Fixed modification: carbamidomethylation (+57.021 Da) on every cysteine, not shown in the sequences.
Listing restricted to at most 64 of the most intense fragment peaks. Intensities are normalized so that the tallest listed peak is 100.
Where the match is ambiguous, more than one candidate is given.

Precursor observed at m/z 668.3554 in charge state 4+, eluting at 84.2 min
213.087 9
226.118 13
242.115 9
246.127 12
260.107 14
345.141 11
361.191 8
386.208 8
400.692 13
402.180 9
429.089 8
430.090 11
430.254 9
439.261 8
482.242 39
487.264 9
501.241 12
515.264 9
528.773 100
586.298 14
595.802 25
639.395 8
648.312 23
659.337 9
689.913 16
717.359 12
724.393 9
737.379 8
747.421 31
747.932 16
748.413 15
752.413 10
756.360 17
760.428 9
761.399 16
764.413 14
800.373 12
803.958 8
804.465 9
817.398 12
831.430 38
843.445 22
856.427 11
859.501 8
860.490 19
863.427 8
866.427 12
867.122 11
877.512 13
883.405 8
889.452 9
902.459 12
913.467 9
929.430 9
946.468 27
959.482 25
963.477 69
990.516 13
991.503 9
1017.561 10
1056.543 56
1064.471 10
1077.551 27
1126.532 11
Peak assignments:
- 747.42: y13²⁺
- 843.45: y21³⁺
- 689.91: y12²⁺
- 800.37: b7
- 867.12: y22³⁺
- 1064.47: b9
- 1017.56: y17²⁺
- 724.39: y18³⁺
- 804.47: y14²⁺ M+1
- 883.41: b8-H2O
- 803.96: y14²⁺
- 639.40: y11²⁺
What it could be: {"AADELHYTYLDTFGRPVIVAYKK": "90%"}
Chemical formula: C125H188N30O35
Error: +2.7 ppm
Backbone bonds with an ion: 9 of 22
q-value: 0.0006
Species: Cricetulus griseus
Observed mass: 2669.392 Da
Residues the ladder does not order: D3-L5, T8-Y9, F13-K23
Probably co-isolated: QLKPPAELYPEDINTFK (3+, m/z 668.35): y6 737.38, y7 866.43, b8 877.51, y8 963.48

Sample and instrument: Sample source (organism): Cricetulus griseus. Experimental condition: strain: CHO-K1 (monoclonal antibody producing); material: cells; medium: SFM-II; treatment: 37 °C (no shift). Digestion was done with trypsin. Measured on Orbitrap Eclipse (HCD).